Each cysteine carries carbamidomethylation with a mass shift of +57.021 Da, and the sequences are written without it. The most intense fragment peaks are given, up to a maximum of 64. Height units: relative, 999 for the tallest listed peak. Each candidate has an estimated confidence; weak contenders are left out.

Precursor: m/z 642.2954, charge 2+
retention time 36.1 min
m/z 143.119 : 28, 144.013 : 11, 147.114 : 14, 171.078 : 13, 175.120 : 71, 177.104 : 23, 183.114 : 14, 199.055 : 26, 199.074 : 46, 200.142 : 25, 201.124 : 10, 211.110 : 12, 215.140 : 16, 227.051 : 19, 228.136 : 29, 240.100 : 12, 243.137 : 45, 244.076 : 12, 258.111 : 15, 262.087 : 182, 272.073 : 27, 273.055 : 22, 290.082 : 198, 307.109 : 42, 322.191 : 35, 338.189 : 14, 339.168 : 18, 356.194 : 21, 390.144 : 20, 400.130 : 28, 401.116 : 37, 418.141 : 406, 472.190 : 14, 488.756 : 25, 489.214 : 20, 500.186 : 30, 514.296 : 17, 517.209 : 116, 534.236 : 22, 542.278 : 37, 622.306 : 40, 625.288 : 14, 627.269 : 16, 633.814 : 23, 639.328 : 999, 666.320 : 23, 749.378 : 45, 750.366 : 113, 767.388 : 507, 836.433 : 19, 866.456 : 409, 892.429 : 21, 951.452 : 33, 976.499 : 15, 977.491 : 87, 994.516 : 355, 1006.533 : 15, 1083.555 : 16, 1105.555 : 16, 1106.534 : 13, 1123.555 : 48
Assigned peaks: y1+ (175.120), QV-CO internal (200.142), QV internal (228.136), EQ-H2O internal (240.100), EQ internal (258.111), a2+ (262.087), b2-H2O+ (272.073), b2+ (290.082), y2+ (322.191), QVQ internal (356.194), a3+ (390.144), b3-H2O+ (400.130), b3-NH3+ (401.116), b3+ (418.141), a4+ (489.214), b4-NH3+ (500.186), b4+ (517.209), y4+ (542.278), y5-NH3+ (622.306), y5+ (639.328), y6-NH3+ (750.366), y6+ (767.388), y7+ (866.456), y8-NH3+ (977.491), y8+ (994.516), y9-H2O+ (1105.555), y9-NH3+ (1106.534), y9+ (1123.555)
Proposed sequence: CEQVQPGYFR
Confidence: very high
Mods: only the fixed ones
Explained intensity: 85%
Bond coverage: 8 of 9
Protein match: Laminin subunit beta-2 (LAMB2, P55268)
Taxon: Homo sapiens
Order taken from the database: G7-Y8

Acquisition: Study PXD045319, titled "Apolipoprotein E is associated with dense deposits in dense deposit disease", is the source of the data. Organism of origin: Homo sapiens. The peptides come from proteins digested with trypsin.